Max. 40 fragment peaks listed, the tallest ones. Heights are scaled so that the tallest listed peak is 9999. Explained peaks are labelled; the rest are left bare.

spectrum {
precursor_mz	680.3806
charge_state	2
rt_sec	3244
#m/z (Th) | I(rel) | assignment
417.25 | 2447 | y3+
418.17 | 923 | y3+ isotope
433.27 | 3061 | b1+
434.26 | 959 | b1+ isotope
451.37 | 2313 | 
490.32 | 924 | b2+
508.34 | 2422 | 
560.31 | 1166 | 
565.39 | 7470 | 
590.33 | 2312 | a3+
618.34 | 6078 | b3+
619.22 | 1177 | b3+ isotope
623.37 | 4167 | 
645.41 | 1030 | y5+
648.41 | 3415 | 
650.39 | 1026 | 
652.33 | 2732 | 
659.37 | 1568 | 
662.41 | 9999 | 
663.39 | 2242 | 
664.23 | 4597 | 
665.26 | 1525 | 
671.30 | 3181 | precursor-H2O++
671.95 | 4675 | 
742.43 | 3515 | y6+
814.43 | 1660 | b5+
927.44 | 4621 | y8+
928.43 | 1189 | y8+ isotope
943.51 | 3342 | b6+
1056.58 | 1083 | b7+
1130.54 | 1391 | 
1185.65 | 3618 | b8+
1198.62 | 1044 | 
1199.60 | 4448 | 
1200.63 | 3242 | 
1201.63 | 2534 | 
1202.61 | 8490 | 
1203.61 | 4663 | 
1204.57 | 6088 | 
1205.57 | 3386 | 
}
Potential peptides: {"[+304.2071]-QGQPVEIER": 0.99}
PTMs: a TMTpro tag on the N-terminus | Molecular formula: C52[13C]7H99N15[15N]2O19 | Explained intensity: 33% | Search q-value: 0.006 | Observed mass: 1358.747 Da | Residues whose order the peaks leave open: none

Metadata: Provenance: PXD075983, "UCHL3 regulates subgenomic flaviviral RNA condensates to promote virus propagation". Sample organism: Homo sapiens. Sample details: strain: HEK293; material: streptavidin pulldown of cell lysate; extract: biotinylated proteins (BASU proximity labelling, streptavidin enrichment); mixed conditions: ZIKV sfRNA-BoxB or control RNA motif, Zika virus or mock infection. Proteins were proteolysed with trypsin. Note that the data were acquired on Q Exactive HF with CID fragmentation. Expect fragment mass errors of up to 0.5 m/z.